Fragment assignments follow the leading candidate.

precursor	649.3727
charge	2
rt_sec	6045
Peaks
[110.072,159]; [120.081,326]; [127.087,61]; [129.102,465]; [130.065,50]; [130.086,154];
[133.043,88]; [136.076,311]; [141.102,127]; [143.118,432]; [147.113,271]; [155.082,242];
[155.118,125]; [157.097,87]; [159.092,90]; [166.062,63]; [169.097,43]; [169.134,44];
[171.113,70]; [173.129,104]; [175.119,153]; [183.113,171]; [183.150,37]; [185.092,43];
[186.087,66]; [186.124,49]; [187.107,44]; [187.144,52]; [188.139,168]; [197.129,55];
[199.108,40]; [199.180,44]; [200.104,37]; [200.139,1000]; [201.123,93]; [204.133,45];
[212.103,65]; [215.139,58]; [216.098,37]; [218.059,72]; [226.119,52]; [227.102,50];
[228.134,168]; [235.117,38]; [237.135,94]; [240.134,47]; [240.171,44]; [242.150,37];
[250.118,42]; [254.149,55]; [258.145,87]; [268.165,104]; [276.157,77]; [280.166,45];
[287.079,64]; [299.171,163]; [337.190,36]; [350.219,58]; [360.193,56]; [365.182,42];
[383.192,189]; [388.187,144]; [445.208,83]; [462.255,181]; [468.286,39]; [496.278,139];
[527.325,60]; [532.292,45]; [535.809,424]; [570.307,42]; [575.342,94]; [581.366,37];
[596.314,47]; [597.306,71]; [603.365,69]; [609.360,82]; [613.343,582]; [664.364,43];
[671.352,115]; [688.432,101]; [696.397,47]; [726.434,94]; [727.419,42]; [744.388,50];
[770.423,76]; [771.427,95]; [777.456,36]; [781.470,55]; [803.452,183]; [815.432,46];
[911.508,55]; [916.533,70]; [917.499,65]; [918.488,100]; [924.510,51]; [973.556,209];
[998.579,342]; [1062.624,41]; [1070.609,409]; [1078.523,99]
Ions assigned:
- 129.10: y1-H2O
- 130.09: y1-NH3
- 147.11: y1
- 200.14: a2
- 228.13: b2
- 258.15: y2-H2O
- 268.17: int IPG
- 276.16: y2
- 365.18: b4-NH3
- 383.19: int PGID
- 462.26: y4
- 496.28: int PGIDL
- 535.81: y10²⁺
- 575.34: y5
- 609.36: int PGIDLI
- 803.45: y7
- 916.53: y8
- 973.56: y9
- 1070.61: y10
Leading candidate: NIPGIDLISVEK 99%
Elemental formula: C58H100N14O19 | Intensity explained: 37% | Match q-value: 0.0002 | Species: Tenebrio molitor | Residues whose order the peaks leave open: N1-I2, D6-L7, S9-V10

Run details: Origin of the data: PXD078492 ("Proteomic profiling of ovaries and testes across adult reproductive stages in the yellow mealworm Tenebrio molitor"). The sample analysed here came from Tenebrio molitor. Gonad proteins digested to peptides; EASY-nLC 1200 with C18 trap and 15 cm analytical column, 120-min gradient, Q Exactive HF, data-dependent acquisition. Conditions of this sample: material: ovary; time: 1 days post-eclosion. The digestion used trypsin. The measurements used Q Exactive HF as the mass spectrometer and HCD for fragmentation.